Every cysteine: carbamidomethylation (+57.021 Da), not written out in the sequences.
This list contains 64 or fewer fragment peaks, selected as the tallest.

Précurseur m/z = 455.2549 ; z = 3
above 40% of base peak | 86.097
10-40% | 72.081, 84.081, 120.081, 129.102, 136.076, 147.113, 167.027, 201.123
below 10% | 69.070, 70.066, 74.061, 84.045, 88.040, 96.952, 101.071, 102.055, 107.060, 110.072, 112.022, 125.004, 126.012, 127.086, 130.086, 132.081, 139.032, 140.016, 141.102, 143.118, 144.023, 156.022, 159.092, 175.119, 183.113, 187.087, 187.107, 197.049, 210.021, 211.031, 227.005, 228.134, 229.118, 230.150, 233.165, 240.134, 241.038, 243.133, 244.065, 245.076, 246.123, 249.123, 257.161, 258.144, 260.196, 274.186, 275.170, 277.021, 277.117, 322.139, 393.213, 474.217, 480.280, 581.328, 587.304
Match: TKEDIIEFIQK
Reliability: 0.99
Modified residues: none
Formula: C62H102N14O20
Error: +2.5 ppm
Matched intensity: 51%
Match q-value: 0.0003
Measured neutral mass: 1362.743 Da
Residues whose order the peaks leave open: T1-K2, E3-D4, I6-I9
Explained peaks: 86.097 (immonium L/I) | 84.081 (immonium K-NH3) | 120.081 (immonium F) | 129.102 (y1-H2O+) | 147.113 (y1+) | 84.045 (immonium E-H2O) | 102.055 (immonium E) | 258.144 (y2-NH3+) | 130.086 (y1-NH3+) | 257.161 (y2-H2O+) | 101.071 (immonium Q) | 74.061 (y1++) | 275.170 (y2+) | 88.040 (immonium D) | 474.217 (b4+) | 230.150 (b2+) | 587.304 (b5+)

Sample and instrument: The proteins underwent trypsin digestion. The experiment used HCD for fragmentation.